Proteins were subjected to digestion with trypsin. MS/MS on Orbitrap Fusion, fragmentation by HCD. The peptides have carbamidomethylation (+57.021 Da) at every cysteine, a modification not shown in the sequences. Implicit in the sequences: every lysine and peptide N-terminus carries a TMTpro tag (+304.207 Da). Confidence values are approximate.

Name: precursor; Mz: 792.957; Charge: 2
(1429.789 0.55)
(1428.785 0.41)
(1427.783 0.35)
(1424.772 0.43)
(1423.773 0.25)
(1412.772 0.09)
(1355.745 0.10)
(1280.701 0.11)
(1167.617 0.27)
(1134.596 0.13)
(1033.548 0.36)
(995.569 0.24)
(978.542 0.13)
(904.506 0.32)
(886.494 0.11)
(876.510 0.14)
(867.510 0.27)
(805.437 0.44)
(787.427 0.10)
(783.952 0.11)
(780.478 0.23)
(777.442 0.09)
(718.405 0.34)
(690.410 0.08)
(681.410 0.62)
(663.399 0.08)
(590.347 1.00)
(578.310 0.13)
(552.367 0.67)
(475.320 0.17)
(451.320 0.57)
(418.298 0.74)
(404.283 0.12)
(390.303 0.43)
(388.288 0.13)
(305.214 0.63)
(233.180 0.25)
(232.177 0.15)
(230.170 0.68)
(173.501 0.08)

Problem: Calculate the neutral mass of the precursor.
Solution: 1583.899 Da, obtained as 2 × (m/z − 1.00728).

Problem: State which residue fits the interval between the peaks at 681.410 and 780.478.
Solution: The spacing comes out at 99.068. That corresponds to valine (V), residue mass 99.068.

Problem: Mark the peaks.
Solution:
- y1, 451.320
- y2, 552.367
- y3, 681.410
- y4, 780.478
- y5, 867.510
- y6, 995.569
- y8, 1167.617
- b1, 418.298
- b2, 475.320
- b3, 590.347
- b4, 718.405
- b5, 805.437
- b6, 904.506
- b7, 1033.548
- b8, 1134.596
- y3-H2O, 663.399
- y6-NH3, 978.542
- b5-H2O, 787.427
- b6-H2O, 886.494
- a1, 390.303
- a4, 690.410
- a5, 777.442
- a6, 876.510
- p-H2O++, 783.952
- cleaved tag, 305.214

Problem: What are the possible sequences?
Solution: LGDQSVETK [99%]

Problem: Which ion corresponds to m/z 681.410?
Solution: What appears at m/z 681.410 is y3, namely the last 3 residues (ETK), charge 1+.